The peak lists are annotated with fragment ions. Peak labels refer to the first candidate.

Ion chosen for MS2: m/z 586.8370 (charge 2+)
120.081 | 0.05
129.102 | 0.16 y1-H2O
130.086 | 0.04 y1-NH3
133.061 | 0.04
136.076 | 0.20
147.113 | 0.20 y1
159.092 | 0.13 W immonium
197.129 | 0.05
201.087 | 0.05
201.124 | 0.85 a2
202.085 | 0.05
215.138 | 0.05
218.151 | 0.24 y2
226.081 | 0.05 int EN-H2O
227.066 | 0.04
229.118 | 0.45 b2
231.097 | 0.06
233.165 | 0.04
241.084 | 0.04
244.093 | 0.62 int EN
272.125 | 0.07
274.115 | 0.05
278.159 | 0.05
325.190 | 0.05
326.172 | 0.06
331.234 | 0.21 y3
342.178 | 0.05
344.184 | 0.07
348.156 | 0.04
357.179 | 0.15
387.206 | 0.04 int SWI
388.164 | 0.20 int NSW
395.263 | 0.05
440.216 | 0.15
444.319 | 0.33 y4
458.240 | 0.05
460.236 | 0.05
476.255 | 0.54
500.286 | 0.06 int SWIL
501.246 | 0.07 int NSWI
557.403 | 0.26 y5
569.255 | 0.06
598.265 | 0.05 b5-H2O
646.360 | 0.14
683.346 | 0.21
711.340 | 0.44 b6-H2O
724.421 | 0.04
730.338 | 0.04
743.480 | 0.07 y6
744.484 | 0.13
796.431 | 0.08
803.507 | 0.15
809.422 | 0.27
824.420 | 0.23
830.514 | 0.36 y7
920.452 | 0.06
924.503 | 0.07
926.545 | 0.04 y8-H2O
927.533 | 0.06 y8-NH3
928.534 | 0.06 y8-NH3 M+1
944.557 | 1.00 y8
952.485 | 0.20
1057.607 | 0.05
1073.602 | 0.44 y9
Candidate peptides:
1. VENSWILLAK (prob. 99%)
Modifications: none
Calculated monoisotopic mass: 1171.6601 Da
Precursor mass error: -0.6 ppm
Explained intensity: 63%
Cleavages seen: 9 of 9
Protein match: Ribonuclease H2 subunit B (LOC113492825, A0A7E5VDC9)
Protein's organism: Trichoplusia ni
Measured neutral mass: 1171.659 Da
Residues the ladder does not order: none

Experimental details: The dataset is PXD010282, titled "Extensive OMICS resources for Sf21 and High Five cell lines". Organisms in this study: Spodoptera frugiperda and Trichoplusia ni. Sample details: strain: High Five; material: cells; extract: tryptic peptides, high pH reversed-phase prefractionated; method: MaxQuant Andromeda peak list, HCD FTMS. The proteins had been digested by trypsin. Fragments with a clear isotope pattern were recalculated as singly charged ions.